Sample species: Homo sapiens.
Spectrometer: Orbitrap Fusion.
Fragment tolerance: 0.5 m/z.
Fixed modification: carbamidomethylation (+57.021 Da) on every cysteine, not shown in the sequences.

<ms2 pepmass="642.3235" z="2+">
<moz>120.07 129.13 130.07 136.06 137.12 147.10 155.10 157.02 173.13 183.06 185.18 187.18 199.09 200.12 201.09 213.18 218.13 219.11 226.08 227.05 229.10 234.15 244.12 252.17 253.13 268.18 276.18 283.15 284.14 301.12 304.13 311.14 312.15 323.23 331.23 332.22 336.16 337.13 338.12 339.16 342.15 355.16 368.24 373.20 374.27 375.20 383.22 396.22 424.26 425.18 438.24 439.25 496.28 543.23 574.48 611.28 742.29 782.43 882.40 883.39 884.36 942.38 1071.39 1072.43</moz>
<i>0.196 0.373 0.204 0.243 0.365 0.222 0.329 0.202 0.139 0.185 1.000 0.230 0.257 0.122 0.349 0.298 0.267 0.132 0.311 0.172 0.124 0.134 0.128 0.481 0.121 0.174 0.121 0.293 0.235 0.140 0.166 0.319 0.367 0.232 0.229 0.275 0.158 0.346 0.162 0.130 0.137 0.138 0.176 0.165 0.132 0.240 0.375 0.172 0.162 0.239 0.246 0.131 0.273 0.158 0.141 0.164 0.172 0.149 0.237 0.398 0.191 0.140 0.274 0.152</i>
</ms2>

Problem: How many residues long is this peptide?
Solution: It has 13 residues.

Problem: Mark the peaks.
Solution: 137.12 -> y1-H2O+, 155.10 -> y1+, 185.18 -> a2+, 213.18 -> b2+, 226.08 -> y2+, 342.15 -> b3+, 368.24 -> y4+, 439.25 -> y5+, 496.28 -> y6+, 611.28 -> y7+, 742.29 -> y8+, 942.38 -> y10+, 1071.39 -> y11+, 1072.43 -> y11+ iso1

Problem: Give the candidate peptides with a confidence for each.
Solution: LVEAEMDGAAAAK(+8)
Reliability: very high

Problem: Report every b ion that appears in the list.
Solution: b2 and b3.